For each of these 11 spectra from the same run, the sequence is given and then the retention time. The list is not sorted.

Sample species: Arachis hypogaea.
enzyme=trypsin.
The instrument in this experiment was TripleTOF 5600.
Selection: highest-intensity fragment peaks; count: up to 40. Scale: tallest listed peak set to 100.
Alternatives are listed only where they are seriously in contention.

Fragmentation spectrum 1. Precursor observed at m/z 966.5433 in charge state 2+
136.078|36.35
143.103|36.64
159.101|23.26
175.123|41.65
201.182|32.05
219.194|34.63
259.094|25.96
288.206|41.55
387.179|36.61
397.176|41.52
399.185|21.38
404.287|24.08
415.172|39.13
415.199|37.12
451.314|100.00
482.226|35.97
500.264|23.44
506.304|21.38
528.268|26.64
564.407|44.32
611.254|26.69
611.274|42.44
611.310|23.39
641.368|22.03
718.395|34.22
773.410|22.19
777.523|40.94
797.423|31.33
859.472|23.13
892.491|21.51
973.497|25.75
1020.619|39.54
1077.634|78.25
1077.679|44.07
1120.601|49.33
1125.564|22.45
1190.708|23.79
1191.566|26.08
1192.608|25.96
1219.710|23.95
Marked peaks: {"y_1 +K(itraq8)": 451.314, "y_2 +I": 564.407, "y_4 +NV": 777.523, "y_6 +GW": 1020.619, "y_7 +G": 1077.634, "y_8 +I": 1190.708, "b_4": 399.185, "b_5-H2O": 482.226, "b_6-H2O": 611.274, "int. GGWN": 415.172, "int. PSTEI": 528.268}
Suggested sequence: (ac)-ATPSTEIIGGWNVIK(itraq8) 99%
Eluted at 44.5 min

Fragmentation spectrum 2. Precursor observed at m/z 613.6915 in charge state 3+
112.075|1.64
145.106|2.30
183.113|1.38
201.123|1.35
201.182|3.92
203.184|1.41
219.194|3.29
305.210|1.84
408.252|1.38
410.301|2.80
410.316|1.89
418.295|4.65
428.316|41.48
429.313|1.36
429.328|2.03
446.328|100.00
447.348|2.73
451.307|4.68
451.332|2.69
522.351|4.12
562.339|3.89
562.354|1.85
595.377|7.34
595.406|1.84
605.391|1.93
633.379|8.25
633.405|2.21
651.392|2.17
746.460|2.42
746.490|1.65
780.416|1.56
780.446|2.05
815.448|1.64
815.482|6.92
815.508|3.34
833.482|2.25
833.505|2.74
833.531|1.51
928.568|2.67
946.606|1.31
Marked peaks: {"y_2 +AK(itraq8)": 522.351, "y_3 +E": 651.392, "y_4 +E": 780.446, "b_1 +(itraq8)-L": 418.295, "b_3 +SG": 562.354, "b_4 +A": 633.379, "b_5 +L": 746.460, "b_6 +S": 833.505, "b_7 +L": 946.606, "b_6-H2O": 815.482, "b_7-H2O": 928.568, "a_4": 605.391, "cleaved tag": 305.210}
Suggested sequence: (itraq8)-LSGALSLIEEAK(itraq8) 99%
Eluted at 51.2 min

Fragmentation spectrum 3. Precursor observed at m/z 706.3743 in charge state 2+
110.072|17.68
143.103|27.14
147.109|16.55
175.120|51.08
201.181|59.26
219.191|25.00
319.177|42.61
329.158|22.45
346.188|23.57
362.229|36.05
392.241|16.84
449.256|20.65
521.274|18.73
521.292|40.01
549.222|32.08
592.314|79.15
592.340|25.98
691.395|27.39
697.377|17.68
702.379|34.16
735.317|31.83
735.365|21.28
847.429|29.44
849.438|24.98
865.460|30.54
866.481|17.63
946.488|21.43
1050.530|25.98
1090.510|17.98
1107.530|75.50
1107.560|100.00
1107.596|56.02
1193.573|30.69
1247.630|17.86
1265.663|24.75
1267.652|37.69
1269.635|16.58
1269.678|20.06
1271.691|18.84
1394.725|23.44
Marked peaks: {"y_1 +R": 175.120, "y_3 +GN": 346.188, "y_7": 702.379, "y_10 +SNF": 1050.530, "b_1 +(itraq8)-G": 362.229, "b_6": 866.481, "y_3-NH3": 329.158, "y_9-NH3": 946.488, "b_6-NH3": 849.438, "parent-H2O 2+": 697.377}
Suggested sequence: (itraq8)-GSNFGVSIGNR 99%
Eluted at 14.1 min

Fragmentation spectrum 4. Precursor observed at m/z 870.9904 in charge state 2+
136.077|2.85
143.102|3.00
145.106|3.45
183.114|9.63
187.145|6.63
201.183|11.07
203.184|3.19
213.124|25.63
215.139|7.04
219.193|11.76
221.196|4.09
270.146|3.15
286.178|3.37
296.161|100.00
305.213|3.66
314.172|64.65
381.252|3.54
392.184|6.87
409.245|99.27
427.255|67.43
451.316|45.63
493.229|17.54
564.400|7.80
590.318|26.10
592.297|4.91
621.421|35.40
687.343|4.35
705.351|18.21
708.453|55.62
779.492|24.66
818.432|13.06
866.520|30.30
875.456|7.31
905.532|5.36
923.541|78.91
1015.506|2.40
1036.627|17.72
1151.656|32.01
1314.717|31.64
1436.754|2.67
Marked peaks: {"y_1 +K(itraq8)": 451.316, "y_2 +L": 564.400, "y_3 +G": 621.421, "y_4 +S": 708.453, "y_5 +A": 779.492, "y_6 +S": 866.520, "y_7 +G": 923.541, "y_8 +L": 1036.627, "y_9 +D": 1151.656, "y_10 +Y": 1314.717, "b_2 +(ac)-AV": 213.124, "b_3 +T": 314.172, "b_4 +L": 427.255, "b_5 +Y": 590.318, "b_6 +D": 705.351, "b_7 +L": 818.432, "b_8 +G": 875.456, "y_7-H2O": 905.532, "b_3-H2O": 296.161, "b_4-H2O": 409.245, "b_6-H2O": 687.343, "b_10-H2O": 1015.506, "a_3": 286.178, "int. TL-CO": 187.145, "int. TL": 215.139, "int. LYD": 392.184, "int. TLYD": 493.229, "immonium Y": 136.077, "cleaved tag": 305.213}
Suggested sequence: (ac)-AVTLYDLGSASGLK(itraq8) 99%
Eluted at 45.8 min

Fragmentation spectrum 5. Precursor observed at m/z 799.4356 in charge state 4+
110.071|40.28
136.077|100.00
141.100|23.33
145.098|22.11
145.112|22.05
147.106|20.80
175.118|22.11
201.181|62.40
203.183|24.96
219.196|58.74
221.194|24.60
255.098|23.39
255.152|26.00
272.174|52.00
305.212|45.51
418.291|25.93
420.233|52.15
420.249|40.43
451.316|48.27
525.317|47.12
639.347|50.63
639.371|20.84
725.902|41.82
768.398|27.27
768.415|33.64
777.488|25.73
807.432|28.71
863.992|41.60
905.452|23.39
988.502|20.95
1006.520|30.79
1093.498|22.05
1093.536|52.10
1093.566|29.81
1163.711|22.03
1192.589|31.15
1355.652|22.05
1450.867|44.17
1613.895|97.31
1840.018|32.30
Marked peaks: {"y_1 +R": 175.118, "y_2 +P": 272.174, "y_5 +PGV": 525.317, "y_6 +N": 639.347, "y_7 +E": 768.398, "y_8 +H": 905.452, "y_9 +T": 1006.520, "y_10 +S": 1093.536, "y_11 +V": 1192.589, "y_12 +Y": 1355.652, "b_1 +(itraq8)-D": 420.233, "b_5": 1163.711, "b_9": 1613.895, "b_10 2+ +L": 863.992, "y_9-H2O": 988.502, "immonium H": 110.071, "immonium Y": 136.077, "cleaved tag": 305.212}
Suggested sequence: (itraq8)-DK(itraq8)PTLTGEYLIYVSTHENPGVPR 99%
Eluted at 33.7 min

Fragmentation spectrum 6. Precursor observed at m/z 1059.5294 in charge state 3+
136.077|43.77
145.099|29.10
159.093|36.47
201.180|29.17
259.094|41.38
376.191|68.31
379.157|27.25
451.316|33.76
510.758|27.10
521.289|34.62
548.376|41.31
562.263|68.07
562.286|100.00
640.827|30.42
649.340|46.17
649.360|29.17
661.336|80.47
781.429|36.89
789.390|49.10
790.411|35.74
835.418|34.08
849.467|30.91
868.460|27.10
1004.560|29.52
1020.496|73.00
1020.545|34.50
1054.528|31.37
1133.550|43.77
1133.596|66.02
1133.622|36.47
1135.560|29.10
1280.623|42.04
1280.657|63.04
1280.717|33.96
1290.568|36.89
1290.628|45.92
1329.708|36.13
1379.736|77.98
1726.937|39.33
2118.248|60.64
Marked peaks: {"y_3 +SNR": 376.191, "y_4 +W": 562.263, "y_5 +V": 661.336, "y_6 +Q": 789.390, "y_11": 1290.628, "b_2 +(itraq8)-SE": 521.289, "b_3 +Q": 649.340, "b_4 +W": 835.418, "b_7 +AGG": 1020.496, "b_8 +L": 1133.596, "b_9 +F": 1280.657, "b_10 +V": 1379.736, "int. YQS": 379.157, "immonium Y": 136.077, "immonium W": 159.093}
Suggested sequence: (itraq8)-SEQWAGGLFVYQSEGDDTLQVWSNR 99%
Eluted at 50.9 min

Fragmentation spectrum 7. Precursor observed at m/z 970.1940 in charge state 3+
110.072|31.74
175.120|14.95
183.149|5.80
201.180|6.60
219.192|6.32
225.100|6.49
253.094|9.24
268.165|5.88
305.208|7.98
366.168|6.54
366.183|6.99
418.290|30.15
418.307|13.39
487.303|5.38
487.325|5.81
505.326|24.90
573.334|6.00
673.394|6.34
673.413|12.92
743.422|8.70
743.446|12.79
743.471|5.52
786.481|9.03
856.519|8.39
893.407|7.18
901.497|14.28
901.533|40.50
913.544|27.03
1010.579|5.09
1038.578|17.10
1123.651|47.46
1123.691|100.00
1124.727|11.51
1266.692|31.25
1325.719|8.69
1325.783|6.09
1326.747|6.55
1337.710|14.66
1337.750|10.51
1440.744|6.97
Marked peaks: {"y_1 +R": 175.120, "y_5": 573.334, "y_7 +GL": 743.446, "y_8 +L": 856.519, "y_9 +G": 913.544, "y_11 +PL": 1123.691, "y_13 +SD": 1325.719, "y_14 +D": 1440.744, "b_1 +(itraq8)-I": 418.290, "b_2 +S": 505.326, "b_4 +PA": 673.413, "b_6 +ID": 901.533, "b_7 +H": 1038.578, "b_9 +LD": 1266.692, "b_10 +A": 1337.750, "b_2-H2O": 487.325, "int. DH": 253.094, "int. PLG": 268.165, "immonium H": 110.072, "cleaved tag": 305.208}
Suggested sequence: (itraq8)-ISPAIDHLDAMDSDPLGLGLAVVER 99%
Eluted at 53.1 min

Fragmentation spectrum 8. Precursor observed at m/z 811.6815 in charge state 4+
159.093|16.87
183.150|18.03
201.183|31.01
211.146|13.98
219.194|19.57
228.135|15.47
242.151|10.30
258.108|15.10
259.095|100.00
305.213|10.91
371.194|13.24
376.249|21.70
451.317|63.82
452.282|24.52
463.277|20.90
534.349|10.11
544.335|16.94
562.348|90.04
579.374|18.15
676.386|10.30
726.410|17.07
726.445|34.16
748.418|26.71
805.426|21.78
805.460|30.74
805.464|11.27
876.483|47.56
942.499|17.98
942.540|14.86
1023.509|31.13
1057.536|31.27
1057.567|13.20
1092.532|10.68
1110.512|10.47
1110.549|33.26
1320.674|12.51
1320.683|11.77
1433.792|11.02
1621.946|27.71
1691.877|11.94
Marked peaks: {"y_1 +K(itraq8)": 451.317, "y_2 +Q": 579.374, "y_3 +F": 726.445, "y_6 +DSE": 1057.536, "b_1 +(itraq8)-A": 376.249, "b_2 +S": 463.277, "b_3 +V": 562.348, "b_4 +W": 748.418, "b_5 +G": 805.460, "b_6 +A": 876.483, "b_7 +M(ox)": 1023.509, "b_8 +S": 1110.549, "b_10 +PI": 1320.683, "b_11 +I": 1433.792, "b_3-H2O": 544.335, "b_8-H2O": 1092.532, "a_3": 534.349, "int. LN": 228.135, "int. IQ": 242.151, "int. QE": 258.108, "int. PIIQ": 452.282, "immonium W": 159.093, "cleaved tag": 305.213}
Suggested sequence: (itraq8)-ASVWGAM(ox)SPIIQEVALNVDSEFQK(itraq8) 99%
Eluted at 56.0 min

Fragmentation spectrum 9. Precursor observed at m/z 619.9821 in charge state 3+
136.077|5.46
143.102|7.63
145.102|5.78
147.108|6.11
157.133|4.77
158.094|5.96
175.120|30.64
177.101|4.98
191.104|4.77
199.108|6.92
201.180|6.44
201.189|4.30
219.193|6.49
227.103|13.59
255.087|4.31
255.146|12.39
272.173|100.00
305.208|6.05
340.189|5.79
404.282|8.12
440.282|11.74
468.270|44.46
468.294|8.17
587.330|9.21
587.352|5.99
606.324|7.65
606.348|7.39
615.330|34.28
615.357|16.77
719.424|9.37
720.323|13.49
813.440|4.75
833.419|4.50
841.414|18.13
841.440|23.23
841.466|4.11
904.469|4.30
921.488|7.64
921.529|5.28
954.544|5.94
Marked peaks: {"y_1 +R": 175.120, "y_2 +P": 272.173, "y_6": 720.323, "y_7 +I": 833.419, "y_8 +A": 904.469, "b_1 +(itraq8)-Y": 468.270, "b_4 +FPE": 841.440, "y_1-NH3": 158.094, "y_2-NH3": 255.146, "a_1": 440.282, "a_2": 587.352, "int. PE-CO": 199.108, "int. PE": 227.103, "int. PEL": 340.189, "immonium Y": 136.077}
Suggested sequence: (itraq8)-YFPELAIGFEDPR 99%
Eluted at 47.2 min

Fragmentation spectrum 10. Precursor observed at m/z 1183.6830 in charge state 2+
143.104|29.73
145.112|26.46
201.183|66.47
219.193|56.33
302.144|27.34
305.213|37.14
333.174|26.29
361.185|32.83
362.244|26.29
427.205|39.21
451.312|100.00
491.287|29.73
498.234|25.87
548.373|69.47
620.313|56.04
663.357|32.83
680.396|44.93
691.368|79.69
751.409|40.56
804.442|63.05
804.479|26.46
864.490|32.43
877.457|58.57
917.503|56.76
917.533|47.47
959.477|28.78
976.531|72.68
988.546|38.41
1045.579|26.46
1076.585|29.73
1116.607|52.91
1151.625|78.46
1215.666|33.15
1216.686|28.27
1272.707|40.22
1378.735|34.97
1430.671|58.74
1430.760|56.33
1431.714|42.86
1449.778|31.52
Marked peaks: {"y_1 +K(itraq8)": 451.312, "y_3 +ND": 680.396, "y_4 +A": 751.409, "y_5 +L": 864.490, "y_8 +GMV": 1151.625, "y_11 +GAV": 1378.735, "y_12 +A": 1449.778, "b_3 +(itraq8)-GEE": 620.313, "b_4 +A": 691.368, "b_5 +L": 804.442, "b_6 +L": 917.533, "b_7 +A": 988.546, "b_8 +G": 1045.579, "b_9 +A": 1116.607, "b_10 +V": 1215.666, "b_11 +G": 1272.707, "y_3-NH3": 663.357, "y_7-H2O": 1076.585}
Suggested sequence: (itraq8)-GEEALLAGAVGMVLANDK(itraq8) 99%
Eluted at 54.5 min

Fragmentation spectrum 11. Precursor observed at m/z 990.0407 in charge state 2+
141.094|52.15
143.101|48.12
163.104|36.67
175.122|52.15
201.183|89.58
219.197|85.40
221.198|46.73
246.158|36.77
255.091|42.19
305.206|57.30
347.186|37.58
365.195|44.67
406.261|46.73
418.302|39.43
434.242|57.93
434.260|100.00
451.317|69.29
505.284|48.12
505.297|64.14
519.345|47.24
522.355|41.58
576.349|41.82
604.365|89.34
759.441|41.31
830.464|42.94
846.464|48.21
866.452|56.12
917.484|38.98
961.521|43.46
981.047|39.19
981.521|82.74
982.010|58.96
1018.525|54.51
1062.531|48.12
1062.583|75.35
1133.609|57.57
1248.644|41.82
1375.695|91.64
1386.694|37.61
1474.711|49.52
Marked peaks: {"y_1 +R": 175.122, "y_2 +A": 246.158, "y_7": 759.441, "y_8 +A": 830.464, "y_9 +M": 961.521, "y_10 +T": 1062.583, "y_11 +A": 1133.609, "y_13 +QN": 1375.695, "b_1 +(itraq8)-E": 434.260, "b_2 +A": 505.297, "b_3 +V": 604.365, "b_5 +QN": 846.464, "a_1": 406.261, "parent-H2O 2+": 981.047, "parent-NH3 2+": 981.521}
Suggested sequence: (itraq8)-EAVQNATMALSLAEAR 99%
Eluted at 34.4 min